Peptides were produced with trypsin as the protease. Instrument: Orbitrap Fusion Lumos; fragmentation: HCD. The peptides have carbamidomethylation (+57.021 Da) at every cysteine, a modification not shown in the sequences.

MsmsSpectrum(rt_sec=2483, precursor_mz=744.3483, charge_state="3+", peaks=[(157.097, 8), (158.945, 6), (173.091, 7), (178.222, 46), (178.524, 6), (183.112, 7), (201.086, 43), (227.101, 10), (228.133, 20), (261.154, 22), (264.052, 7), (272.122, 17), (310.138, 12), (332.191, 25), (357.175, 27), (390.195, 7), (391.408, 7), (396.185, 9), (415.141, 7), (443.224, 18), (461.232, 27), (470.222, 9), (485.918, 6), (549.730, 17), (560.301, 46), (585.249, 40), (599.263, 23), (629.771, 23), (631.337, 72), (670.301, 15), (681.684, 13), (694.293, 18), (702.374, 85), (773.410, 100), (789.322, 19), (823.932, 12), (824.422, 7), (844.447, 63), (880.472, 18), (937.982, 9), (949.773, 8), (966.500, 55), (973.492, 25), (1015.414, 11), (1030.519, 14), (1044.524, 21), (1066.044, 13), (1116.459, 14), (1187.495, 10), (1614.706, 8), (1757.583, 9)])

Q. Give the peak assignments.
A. y3 +GGK 261.154, y4 +A 332.191, y5 +E 461.232, y6 +V 560.301, y7 +A 631.337, y8 +A 702.374, y9 +A 773.410, y10 +A 844.447, y11 +E 973.492, y12 +A 1044.524, b2 +GV 157.097, b3 +A 228.133, b4 +E 357.175, b8 789.322, b10 +PE 1015.414, b11 +T 1116.459, b12 +A 1187.495, y5-H2O 443.224, int(TA) 173.091, int(AE) 201.086, int(EP) 227.101, int(AAE) 272.122, int(PETAA) 470.222, int(PETAAE) 599.263

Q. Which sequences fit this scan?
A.
1) GVAESTDEPETAAEAAAAVEAGGK, 0.99

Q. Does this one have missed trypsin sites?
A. No, none.

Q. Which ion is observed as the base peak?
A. That's y9 at m/z 773.410, in other words the last 9 residues (AAAVEAGGK), charge 1+.

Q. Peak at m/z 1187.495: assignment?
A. The peak at m/z 1187.495 is b12: the first 12 residues (GVAESTDEPETA), charge 1+.

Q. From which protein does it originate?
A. Protein translocase subunit SecE (secE, I7G5B1), residues 45 to 68.